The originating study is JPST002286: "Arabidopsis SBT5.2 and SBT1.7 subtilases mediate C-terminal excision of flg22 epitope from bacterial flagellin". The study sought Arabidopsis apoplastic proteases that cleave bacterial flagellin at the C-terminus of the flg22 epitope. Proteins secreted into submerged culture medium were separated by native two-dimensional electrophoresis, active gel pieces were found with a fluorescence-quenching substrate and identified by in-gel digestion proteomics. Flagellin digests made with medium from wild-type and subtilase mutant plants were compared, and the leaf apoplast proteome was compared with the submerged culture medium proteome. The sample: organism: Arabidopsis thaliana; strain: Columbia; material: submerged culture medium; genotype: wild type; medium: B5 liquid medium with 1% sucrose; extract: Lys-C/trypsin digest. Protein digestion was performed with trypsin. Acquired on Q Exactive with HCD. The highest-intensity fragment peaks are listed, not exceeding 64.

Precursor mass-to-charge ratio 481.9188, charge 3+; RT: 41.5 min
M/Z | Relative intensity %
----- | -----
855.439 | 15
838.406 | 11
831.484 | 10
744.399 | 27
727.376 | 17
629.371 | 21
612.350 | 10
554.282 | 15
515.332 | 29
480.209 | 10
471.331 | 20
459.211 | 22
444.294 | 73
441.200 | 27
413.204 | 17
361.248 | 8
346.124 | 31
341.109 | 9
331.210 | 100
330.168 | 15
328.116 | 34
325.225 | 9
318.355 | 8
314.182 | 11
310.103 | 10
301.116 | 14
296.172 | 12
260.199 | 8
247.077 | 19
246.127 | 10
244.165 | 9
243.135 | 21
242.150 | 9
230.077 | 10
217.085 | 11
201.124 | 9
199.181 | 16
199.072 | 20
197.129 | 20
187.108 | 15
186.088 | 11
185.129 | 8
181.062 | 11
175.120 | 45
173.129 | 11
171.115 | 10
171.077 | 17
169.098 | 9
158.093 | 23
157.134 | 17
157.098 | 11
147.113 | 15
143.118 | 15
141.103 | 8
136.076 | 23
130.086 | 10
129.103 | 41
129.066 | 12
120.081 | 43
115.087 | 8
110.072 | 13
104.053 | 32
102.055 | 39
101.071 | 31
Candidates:
#1 ESELIQDNALGVR | 0.99
PTMs: none | Monoisotopic mass: 1442.7365 Da | Precursor error: -1.3 ppm | Explained intensity: 64% | Bonds covered: 9 of 12 | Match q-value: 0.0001 | Measured neutral mass: 1442.735 Da | Residues whose order the peaks leave open: E1-S2, I5-Q6, G11-V12
Annotation: Q immonium 101.071, a1 102.055, internal GV-CO 129.103, internal LG-CO 143.118, internal GV 157.098, internal AL-CO 157.134, y1-NH3 158.093, internal LG 171.115, y1 175.120, internal AL 185.129, internal NA 186.088, b2-H2O 199.072, b2 217.085, internal DN 230.077, internal IQ 242.150, internal EL 243.135, internal DNA 301.116, y3-NH3 314.182, b3-H2O 328.116, internal SEL 330.168, y3 331.210, b3 346.124, b4-H2O 441.200, y4 444.294, b4 459.211, y5 515.332, b5-H2O 554.282, y6-NH3 612.350, y6 629.371, y7-NH3 727.376, y7 744.399, y8-NH3 855.439